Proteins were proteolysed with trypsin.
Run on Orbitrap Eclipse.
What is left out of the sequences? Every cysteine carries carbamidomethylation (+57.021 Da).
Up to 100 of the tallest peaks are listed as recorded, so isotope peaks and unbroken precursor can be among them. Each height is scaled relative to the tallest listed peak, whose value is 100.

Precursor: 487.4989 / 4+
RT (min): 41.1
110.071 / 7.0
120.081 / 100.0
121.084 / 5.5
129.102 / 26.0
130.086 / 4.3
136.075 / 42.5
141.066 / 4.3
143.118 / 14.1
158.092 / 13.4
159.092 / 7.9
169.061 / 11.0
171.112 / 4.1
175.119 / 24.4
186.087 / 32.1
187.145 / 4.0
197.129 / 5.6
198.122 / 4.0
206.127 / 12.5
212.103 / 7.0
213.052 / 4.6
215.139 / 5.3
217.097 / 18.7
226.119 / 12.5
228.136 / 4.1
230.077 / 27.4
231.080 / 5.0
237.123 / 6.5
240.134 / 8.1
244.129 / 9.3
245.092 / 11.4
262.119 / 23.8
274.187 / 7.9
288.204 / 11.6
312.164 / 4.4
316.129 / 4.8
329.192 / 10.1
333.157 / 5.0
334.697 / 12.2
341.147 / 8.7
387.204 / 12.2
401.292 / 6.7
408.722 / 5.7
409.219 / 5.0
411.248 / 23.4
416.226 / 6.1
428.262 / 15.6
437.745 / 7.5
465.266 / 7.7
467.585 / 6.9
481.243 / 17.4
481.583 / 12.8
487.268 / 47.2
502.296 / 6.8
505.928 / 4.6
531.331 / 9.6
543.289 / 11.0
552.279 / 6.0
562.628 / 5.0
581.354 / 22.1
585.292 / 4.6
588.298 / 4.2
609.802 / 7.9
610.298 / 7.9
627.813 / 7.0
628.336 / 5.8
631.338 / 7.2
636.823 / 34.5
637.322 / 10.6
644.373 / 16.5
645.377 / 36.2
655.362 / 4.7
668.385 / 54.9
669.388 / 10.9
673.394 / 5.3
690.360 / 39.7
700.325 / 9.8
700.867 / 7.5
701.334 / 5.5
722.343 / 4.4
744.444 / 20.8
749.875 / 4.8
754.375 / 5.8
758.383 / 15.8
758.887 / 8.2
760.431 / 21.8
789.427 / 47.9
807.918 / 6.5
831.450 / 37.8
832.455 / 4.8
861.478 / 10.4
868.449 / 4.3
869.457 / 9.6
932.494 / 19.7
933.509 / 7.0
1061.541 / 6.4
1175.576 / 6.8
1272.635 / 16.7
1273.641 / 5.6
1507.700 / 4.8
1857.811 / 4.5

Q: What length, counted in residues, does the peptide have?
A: 17 residues long.

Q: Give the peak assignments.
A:
  110.071 H immonium
  120.081 F immonium
  121.084 F immonium M+1
  136.075 Y immonium
  143.118 internal-AV-CO
  158.092 y(1)-NH3
  171.112 internal-AV
  175.119 y(1)
  186.087 internal-NA
  206.127 y(3)(2+)
  212.103 internal-PN
  244.129 internal-DK
  245.092 b(2)-NH3
  262.119 b(2)
  274.187 y(2)
  316.129 b(3)-NH3
  333.157 b(3)
  334.697 y(6)(2+)
  341.147 internal-PNE
  411.248 y(3)
  416.226 y(7)(2+)
  467.585 y(12)(3+)
  505.928 y(13)(3+)
  562.628 y(15)(3+)
  581.354 y(5)
  588.298 y(10)(2+)
  627.813 y(11)-H2O(2+)
  636.823 y(11)(2+)
  637.322 y(11)(2+) M+1
  668.385 y(6)
  669.388 y(6) M+1
  700.867 y(12)(2+)
  749.875 y(13)-NH3(2+)
  758.383 y(13)(2+)
  758.887 y(13)(2+) M+1
  807.918 y(14)(2+)
  831.450 y(7)
  832.455 y(7) M+1
  932.494 y(8)
  1061.541 y(9)
  1175.576 y(10)
  1272.635 y(11)
  1273.641 y(11) M+1

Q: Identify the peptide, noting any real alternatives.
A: FNAVDKPNETYSGIHVR, probability 0.99

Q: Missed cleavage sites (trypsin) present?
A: It has none.

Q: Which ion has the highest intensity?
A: The peak at m/z 120.081 belongs to F immonium, i.e. the immonium ion of phenylalanine.